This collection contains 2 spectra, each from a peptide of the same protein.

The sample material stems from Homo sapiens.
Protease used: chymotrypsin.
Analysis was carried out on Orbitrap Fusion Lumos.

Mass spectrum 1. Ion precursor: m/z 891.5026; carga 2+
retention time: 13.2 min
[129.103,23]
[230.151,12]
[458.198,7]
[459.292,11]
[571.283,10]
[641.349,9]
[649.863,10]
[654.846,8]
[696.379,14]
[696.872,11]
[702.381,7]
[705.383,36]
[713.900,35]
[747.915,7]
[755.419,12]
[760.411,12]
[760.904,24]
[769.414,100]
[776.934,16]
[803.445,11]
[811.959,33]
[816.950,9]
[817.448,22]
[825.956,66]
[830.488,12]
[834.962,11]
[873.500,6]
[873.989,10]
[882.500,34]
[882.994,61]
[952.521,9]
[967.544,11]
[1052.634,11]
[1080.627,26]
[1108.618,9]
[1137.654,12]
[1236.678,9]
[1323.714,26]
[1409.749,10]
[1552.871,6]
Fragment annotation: 230.15 b2 | 459.29 b4 | 641.35 b12²⁺ | 696.38 b13-H2O²⁺ | 696.87 b13-NH3²⁺ | 702.38 y7 | 705.38 b13²⁺ | 760.41 b14-H2O²⁺ | 760.90 b14-NH3²⁺ | 769.41 b14²⁺ | 776.93 y14²⁺ | 816.95 b15-H2O²⁺ | 817.45 b15-NH3²⁺ | 825.96 b15²⁺ | 830.49 b7 | 882.50 precursor-H2O²⁺ | 882.99 precursor-NH3²⁺ | 952.52 y9 | 967.54 b8 | 1052.63 a9 | 1080.63 b9 | 1108.62 y10 | 1137.65 b10 | 1236.68 y11 | 1323.71 y12 | 1409.75 b13 | 1552.87 y14
Sequences that fit:
1. KTTKSQRHLGGSQQLL | 0.99

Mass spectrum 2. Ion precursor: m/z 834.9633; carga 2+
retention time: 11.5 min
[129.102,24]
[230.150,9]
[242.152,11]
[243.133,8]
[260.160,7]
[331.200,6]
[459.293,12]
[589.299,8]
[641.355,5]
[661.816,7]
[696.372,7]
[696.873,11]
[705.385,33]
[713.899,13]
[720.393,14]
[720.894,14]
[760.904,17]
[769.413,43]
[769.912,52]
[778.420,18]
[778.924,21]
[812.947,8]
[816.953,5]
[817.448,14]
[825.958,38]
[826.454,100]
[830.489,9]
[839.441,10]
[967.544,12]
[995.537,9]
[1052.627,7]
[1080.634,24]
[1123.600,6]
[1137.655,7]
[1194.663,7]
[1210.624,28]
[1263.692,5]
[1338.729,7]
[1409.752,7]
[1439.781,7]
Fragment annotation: 230.15 b2 | 242.15 y2-H2O | 243.13 y2-NH3 | 260.16 y2 | 331.20 b3 | 459.29 b4 | 589.30 y6 | 641.36 b12²⁺ | 696.37 b13-H2O²⁺ | 696.87 b13-NH3²⁺ | 705.39 b13²⁺ | 720.39 y13²⁺ | 720.89 y13²⁺+i | 760.90 b14-NH3²⁺ | 769.41 b14²⁺ | 769.91 b14²⁺+i | 825.96 precursor-H2O²⁺ | 826.45 precursor-NH3²⁺ | 830.49 b7 | 839.44 y8 | 967.54 b8 | 995.54 y9 | 1052.63 a9 | 1080.63 b9 | 1123.60 y10 | 1137.66 b10 | 1194.66 b11 | 1210.62 y11 | 1263.69 b12-H2O | 1338.73 y12 | 1409.75 b13 | 1439.78 y13
Sequences that fit:
1. KTTKSQRHLGGSQQL | 0.99

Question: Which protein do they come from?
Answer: Semenogelin-1 (SEMG1, P04279).

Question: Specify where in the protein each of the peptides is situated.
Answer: KTTKSQRHLGGSQQL (92-106), KTTKSQRHLGGSQQLL (92-107).

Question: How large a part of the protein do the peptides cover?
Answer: 16 of the 462 residues, or 3%.